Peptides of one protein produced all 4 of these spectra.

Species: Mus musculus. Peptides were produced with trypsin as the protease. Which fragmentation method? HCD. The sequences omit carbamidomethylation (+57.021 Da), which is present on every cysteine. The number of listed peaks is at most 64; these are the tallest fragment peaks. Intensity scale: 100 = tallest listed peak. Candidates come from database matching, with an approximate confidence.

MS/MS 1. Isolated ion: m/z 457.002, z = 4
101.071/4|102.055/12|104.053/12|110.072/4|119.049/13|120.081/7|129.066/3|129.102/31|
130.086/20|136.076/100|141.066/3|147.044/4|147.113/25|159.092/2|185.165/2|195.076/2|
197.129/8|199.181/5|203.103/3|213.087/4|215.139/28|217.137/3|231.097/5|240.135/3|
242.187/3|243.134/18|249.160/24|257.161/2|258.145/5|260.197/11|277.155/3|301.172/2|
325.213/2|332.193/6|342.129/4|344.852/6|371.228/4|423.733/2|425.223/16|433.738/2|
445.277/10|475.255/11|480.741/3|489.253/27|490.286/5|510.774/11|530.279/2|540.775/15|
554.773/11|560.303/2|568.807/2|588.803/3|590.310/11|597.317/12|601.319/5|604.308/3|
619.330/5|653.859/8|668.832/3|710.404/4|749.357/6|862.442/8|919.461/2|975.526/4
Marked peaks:
imm Q 101.07
imm E 102.06
y1-H2O 129.10
y1-NH3 130.09
imm Y 136.08
y1 147.11
a2 249.16
y2-H2O 257.16
y2-NH3 258.15
b2 277.16
y3 332.19
y4 445.28
y5 560.30
y9 2+ 568.81
y10-NH3 2+ 588.80
y10 2+ 597.32
y11 2+ 653.86
y12 2+ 710.40
Call: YLELLGYRKEDLGQK
ID confidence: 99%

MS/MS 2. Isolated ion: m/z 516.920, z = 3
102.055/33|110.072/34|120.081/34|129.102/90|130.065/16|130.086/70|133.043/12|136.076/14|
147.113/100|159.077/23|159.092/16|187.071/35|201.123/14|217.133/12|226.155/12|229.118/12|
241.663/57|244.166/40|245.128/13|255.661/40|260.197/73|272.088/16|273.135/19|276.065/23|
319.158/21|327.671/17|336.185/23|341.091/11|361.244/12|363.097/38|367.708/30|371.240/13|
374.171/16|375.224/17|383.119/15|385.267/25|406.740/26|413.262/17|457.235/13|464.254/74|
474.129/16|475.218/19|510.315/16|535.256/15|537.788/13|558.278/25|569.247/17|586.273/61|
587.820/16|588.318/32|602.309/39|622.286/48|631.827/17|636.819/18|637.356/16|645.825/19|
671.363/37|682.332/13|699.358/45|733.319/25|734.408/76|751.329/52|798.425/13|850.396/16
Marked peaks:
imm E 102.06
y1-H2O 129.10
y1-NH3 130.09
imm C(cam) 133.04
y1 147.11
imm W 159.09
b3 2+ 229.12
y2 260.20
a2 273.14
internal-SCD 363.10
y3 375.22
b3 457.24
y4 535.26
a4 558.28
b4-NH3 569.25
b4 586.27
y5 622.29
a5 671.36
b5-NH3 682.33
b5 699.36
y6-H2O 733.32
y6 751.33
b6 798.43
y7 850.40
Call: NWREIVESCDLK
ID confidence: 99%

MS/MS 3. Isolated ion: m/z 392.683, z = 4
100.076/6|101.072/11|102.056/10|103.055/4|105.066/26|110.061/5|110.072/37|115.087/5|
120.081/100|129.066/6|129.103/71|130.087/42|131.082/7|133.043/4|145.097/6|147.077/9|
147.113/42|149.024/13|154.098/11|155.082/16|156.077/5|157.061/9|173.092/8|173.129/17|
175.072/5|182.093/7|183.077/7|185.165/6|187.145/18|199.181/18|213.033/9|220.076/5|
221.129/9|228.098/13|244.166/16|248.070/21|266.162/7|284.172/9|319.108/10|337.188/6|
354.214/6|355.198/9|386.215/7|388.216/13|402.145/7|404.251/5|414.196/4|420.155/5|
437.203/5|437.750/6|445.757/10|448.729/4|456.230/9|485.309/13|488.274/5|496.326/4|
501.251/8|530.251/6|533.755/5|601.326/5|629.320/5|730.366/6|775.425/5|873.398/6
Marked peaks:
imm H 110.07
imm F 120.08
y1-H2O 129.10
y1-NH3 130.09
imm C(cam) 133.04
y1 147.11
a2 220.08
b2 248.07
y2-H2O 266.16
y2 284.17
b3 319.11
b4-H2O 402.15
b4 420.16
y7-H2O 2+ 448.73
y8 2+ 501.25
Call: SCATFSSSHRYHK
ID confidence: 99%

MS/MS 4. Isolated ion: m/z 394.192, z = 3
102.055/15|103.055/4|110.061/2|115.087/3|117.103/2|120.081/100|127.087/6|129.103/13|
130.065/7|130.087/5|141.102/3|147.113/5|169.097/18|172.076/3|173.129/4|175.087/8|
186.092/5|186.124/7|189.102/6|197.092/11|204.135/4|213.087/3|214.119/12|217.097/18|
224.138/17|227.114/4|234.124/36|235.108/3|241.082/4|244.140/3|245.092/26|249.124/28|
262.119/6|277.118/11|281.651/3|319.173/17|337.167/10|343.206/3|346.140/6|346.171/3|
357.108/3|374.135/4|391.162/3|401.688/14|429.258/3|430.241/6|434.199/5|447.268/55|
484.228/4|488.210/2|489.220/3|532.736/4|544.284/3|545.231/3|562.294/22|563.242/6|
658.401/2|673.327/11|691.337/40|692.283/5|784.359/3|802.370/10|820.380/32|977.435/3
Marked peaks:
imm E 102.06
imm F 120.08
y1-H2O 129.10
y1-NH3 130.09
y1 147.11
a2 186.12
b2-NH3 197.09
y2 204.14
b2 214.12
y4 2+ 224.14
internal-NF-CO 234.12
internal-SR 244.14
internal-FE-CO 249.12
internal-NF 262.12
internal-FE 277.12
y5 2+ 281.65
y6-H2O 2+ 337.17
y3-NH3 343.21
y6 2+ 346.17
internal-NFE 391.16
y7-H2O 2+ 401.69
y4-H2O 429.26
y4-NH3 430.24
y4 447.27
y8 2+ 484.23
internal-EDSR 488.21
b8 2+ 489.22
y9-NH3 2+ 532.74
y5-H2O 544.28
y5 562.29
y6-H2O 673.33
y6 691.34
y7-H2O 802.37
y7 820.38
b8 977.44
Call: VNFEEDSRGK
ID confidence: 99%

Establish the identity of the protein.
Protein transport protein Sec31A (Sec31a, Q3UPL0).

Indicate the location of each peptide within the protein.
SCATFSSSHRYHK (59-71), VNFEEDSRGK (478-487), YLELLGYRKEDLGQK (488-502), NWREIVESCDLK (635-646).

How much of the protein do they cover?
Sequence coverage: 50/1230 residues, 4%.